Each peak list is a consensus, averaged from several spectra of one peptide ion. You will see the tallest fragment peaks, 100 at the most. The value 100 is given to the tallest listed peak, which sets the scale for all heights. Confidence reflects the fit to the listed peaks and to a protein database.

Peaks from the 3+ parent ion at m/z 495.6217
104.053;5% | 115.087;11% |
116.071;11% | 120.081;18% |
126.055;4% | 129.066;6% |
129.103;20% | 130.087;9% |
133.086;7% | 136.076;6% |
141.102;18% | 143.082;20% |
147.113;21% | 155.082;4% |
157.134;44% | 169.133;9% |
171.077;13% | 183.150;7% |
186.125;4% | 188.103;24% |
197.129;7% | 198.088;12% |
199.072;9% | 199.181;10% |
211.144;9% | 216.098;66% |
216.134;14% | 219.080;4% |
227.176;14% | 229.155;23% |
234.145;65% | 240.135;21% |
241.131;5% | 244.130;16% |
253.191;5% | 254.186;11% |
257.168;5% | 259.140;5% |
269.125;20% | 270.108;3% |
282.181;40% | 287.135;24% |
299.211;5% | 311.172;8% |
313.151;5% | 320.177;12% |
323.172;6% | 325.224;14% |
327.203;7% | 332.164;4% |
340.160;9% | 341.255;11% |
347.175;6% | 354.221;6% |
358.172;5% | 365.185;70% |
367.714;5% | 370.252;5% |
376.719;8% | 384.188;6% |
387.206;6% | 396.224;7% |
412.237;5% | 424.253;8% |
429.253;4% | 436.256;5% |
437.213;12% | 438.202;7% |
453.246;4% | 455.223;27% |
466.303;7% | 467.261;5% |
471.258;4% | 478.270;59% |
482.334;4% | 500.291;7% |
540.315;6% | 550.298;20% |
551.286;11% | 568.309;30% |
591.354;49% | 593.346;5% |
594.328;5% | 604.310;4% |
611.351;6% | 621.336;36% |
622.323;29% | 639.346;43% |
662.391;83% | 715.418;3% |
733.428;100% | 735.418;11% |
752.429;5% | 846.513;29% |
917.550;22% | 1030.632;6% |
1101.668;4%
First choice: NTAPAIALAALLMSK
Assignment confidence: 99%
Calculated mass: 1483.8432 Da; Explained intensity: 73%; Backbone bonds with an ion: 13 of 14; Order not fixed by the main ion series: N1-T2
What each peak is:
733.428	y7
662.391	y6
365.185	y3
216.098	b2
234.145	y2
478.270	y4
591.354	y5
639.346	b7
282.181	internal PAI
621.336	b7-H2O
568.309	b6
622.323	b7-NH3
846.513	y8
455.223	b5
287.135	b3
188.103	a2
917.550	y9
147.113	y1
240.135	internal APA
129.103	y1-H2O
550.298	b6-H2O
143.082	internal AA
269.125	b3-H2O
227.176	internal LL
216.134	y2-H2O
198.088	b2-H2O
437.213	b5-H2O
115.087	internal AA-CO
551.286	b6-NH3
199.181	internal LL-CO
130.087	y1-NH3
199.072	b2-NH3
327.203	internal ALAA
438.202	b5-NH3
466.303	internal PAIAL
347.175	y3-H2O
611.351	a7
384.188	b4
540.315	a6
1030.632	y10
259.140	a3
104.053	immonium M
752.429	b8
1101.668	y11
332.164	internal LMS
219.080	internal MS
429.253	internal ALLM
270.108	b3-NH3
715.418	y7-H2O

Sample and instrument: The analysed material came from Escherichia coli. The technique used to fragment the peptides was HCD.